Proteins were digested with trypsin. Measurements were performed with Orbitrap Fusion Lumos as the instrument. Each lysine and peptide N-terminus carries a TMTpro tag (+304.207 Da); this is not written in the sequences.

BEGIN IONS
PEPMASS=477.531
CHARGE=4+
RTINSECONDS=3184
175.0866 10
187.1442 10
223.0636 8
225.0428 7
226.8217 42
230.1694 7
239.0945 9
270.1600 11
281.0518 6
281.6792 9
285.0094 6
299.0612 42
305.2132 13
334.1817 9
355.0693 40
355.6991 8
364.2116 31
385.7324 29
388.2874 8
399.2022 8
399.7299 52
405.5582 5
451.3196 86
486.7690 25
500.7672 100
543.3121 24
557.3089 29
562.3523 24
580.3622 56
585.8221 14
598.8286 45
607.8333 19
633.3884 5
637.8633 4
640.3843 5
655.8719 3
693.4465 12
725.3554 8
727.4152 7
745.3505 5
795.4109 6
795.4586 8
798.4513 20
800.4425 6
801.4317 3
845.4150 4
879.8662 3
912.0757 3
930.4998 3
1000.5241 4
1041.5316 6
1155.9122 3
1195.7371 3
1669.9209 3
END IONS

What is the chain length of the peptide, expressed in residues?
A total of 10 residues.

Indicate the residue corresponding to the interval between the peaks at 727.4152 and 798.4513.
The interval measures 71.0361 and matches alanine (A), residue mass 71.0371.

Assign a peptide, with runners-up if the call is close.
RHEAW(ox)ITLEK 90%

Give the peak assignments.
m/z 451.3196: y1
m/z 580.3622: y2
m/z 693.4465: y3
m/z 727.4152: b3
m/z 364.2116: b3++
m/z 798.4513: b4
m/z 399.7299: b4++
m/z 1000.5241: b5
m/z 500.7672: b5++
m/z 334.1817: b5+++
m/z 557.3089: b6++
m/z 607.8333: b7++
m/z 405.5582: b7+++
m/z 562.3523: y2-H2O
m/z 281.6792: y2-H2O++
m/z 355.6991: b3-NH3++
m/z 598.8286: b7-H2O++
m/z 305.2132: whole tag